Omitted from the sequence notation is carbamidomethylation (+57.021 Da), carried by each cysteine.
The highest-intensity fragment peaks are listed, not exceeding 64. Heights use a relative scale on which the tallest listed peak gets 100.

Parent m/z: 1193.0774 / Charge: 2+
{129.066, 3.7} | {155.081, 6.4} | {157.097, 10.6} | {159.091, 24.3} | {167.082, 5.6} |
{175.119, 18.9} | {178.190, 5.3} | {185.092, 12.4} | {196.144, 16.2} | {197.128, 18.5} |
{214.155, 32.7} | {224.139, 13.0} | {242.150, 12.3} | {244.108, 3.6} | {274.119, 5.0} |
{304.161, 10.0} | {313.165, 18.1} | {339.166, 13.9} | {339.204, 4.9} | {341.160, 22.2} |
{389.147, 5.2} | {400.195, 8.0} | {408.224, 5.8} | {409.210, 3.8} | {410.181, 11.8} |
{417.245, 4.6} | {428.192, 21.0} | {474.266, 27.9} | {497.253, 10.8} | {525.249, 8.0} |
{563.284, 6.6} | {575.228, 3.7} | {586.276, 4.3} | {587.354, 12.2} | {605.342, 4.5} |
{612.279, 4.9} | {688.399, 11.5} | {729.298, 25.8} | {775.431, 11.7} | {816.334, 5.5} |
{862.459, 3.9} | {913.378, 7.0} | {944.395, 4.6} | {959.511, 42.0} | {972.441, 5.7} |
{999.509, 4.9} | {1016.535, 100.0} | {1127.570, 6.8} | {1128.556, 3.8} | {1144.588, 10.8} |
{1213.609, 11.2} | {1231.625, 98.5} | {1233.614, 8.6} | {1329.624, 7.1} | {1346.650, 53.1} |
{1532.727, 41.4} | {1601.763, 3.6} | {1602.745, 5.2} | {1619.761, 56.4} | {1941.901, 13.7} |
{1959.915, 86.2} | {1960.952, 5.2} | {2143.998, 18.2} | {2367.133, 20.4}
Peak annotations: 1016.54 y10, 1231.63 y12, 1959.92 y18, 1619.76 y15, 1346.65 y13, 959.51 y9, 1532.73 y14, 214.16 a2, 474.27 y4, 729.30 int. PGWSWD, 159.09 imm(W), 341.16 int. PGW, 428.19 int. SPGW, 175.12 y1, 2144.00 y20, 339.17 int. PSPG, 1941.90 y18-H2O, 224.14 b2-H2O, 185.09 int. PS, 242.15 b2, 587.35 y5, 775.43 y7, 688.40 y6, 1213.61 y12-H2O, 1144.59 y11, 157.10 int. PS-CO, 304.16 y2, 1329.62 y13-NH3, 1127.57 y11-NH3, 563.28 b6-NH3, 155.08 int. PG, 408.22 b4-H2O, 167.08 int. PS-H2O, 389.15 int. SWD, 1602.75 y15-NH3, 274.12 int. WS, 999.51 y10-NH3, 612.28 int. PSPGWS, 339.20 b3, 417.25 y3, 862.46 y8, 409.21 b4-NH3, 244.11 int. GW, 1601.76 y15-H2O
Leading candidate: QLPSPGWSWDSQGPSSTLGLER (99%)
Modified residues: none
Chemical formula: C105H157N29O35
Theoretical neutral mass: 2384.1397 Da
Precursor mass error: +0.2 ppm
Intensity explained: 84%
Cleavages seen: 18 of 21
Neutral mass: 2384.140 Da
Order taken from the database: Q1-L2, P5-W7

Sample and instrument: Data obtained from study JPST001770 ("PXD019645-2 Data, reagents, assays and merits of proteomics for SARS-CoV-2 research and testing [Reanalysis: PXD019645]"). Proteins were cut into peptides with trypsin. The spectra were recorded on Orbitrap Fusion Lumos.